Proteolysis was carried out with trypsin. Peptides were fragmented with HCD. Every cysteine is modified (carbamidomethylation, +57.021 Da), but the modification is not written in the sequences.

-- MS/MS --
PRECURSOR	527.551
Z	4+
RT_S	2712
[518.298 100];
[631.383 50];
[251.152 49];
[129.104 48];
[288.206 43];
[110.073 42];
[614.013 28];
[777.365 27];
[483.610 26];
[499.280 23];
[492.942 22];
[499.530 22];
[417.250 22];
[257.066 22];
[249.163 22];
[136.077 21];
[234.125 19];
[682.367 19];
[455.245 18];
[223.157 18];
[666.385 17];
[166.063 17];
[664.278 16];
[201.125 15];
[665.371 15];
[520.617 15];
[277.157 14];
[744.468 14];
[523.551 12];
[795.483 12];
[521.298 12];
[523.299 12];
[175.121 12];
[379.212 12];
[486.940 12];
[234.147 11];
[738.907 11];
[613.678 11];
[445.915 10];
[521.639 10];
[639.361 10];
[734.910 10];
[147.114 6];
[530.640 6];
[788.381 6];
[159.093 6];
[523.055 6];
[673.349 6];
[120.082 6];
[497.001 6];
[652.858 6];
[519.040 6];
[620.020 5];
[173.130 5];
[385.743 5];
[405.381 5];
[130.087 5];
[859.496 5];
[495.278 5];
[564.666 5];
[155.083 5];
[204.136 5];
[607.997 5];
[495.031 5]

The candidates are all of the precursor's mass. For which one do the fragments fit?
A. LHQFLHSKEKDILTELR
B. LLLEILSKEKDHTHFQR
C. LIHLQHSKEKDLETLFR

A (LHQFLHSKEKDILTELR). Matched b and y ion counts: 18 for A, 2 for B and 3 for C.

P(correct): 0.99
What each peak is: 175.121 = y1 | 288.206 = y2 | 417.250 = y3 | 518.298 = y4 | 631.383 = y5 | 744.468 = y6 | 859.496 = y7 | 666.385 = y11++ | 734.910 = y12++ | 665.371 = y16+++ | 499.280 = y16++++ | 251.152 = b2 | 379.212 = b3 | 639.361 = b5 | 682.367 = b11++ | 455.245 = b11+++ | 738.907 = b12++ | 492.942 = b12+++ | 530.640 = b13+++ | 223.157 = a2 | 523.299 = precursor-NH3++++ | 110.073 = imm. H | 120.082 = imm. F | 499.530 = y16++++ 13C | 523.551 = precursor-NH3++++ 13C